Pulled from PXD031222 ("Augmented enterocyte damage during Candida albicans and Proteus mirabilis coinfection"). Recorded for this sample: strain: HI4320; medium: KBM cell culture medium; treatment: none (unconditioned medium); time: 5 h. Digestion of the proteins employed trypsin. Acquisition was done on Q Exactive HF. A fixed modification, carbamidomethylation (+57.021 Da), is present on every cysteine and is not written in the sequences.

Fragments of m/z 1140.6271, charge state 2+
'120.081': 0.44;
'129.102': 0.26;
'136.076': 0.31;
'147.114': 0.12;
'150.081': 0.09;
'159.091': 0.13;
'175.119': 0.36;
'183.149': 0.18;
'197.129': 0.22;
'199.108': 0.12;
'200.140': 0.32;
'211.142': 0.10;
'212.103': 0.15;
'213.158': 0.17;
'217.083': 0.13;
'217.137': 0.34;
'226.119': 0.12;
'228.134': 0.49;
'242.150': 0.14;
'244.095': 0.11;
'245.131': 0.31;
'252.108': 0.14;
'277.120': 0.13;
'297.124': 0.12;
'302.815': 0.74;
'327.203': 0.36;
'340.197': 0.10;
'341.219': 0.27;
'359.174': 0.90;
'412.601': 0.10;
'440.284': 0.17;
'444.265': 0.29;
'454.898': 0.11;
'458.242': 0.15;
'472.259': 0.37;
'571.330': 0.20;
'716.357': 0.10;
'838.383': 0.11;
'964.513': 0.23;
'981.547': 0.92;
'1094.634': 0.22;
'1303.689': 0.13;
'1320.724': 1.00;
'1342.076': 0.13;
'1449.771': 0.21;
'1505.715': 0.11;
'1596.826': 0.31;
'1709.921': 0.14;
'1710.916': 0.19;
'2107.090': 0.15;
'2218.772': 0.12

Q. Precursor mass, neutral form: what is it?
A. 2279.240 Da, where the mass equals 2 times (m/z − 1.00728).

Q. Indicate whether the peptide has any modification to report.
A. No modifications to list.

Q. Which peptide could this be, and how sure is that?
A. MLNIVLFEPEIPPNTGNIIR
Est. probability: 99%

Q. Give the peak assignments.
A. 1320.724 y12; 981.547 y9; 359.174 b3; 228.134 internal LN; 120.081 immonium F; 472.259 b4; 327.203 internal NIV; 175.119 y1; 217.137 a2; 200.140 internal LN-CO; 1596.826 y14; 245.131 b2; 444.265 a4; 341.219 internal LNI; 964.513 y9-NH3; 1094.634 y10; 1449.771 y13; 571.330 b5; 1710.916 y15 iso1; 183.149 internal IP-CO; 440.284 internal LNIV; 213.158 internal IV; 212.103 internal PN; 1709.921 y15; 277.120 internal FE; 1303.689 y12-NH3; 211.142 internal IP

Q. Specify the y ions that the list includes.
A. y1, y9, y10, y12, y13, y14 and y15.

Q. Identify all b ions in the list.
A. b2, b3, b4 and b5.

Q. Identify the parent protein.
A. tRNA (cytidine(34)-2'-O)-methyltransferase (trmL, B4F143, Proteus mirabilis), residues 1 to 20.

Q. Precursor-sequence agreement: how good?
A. m/z (calc) = 1140.6247; error = +2.1 ppm.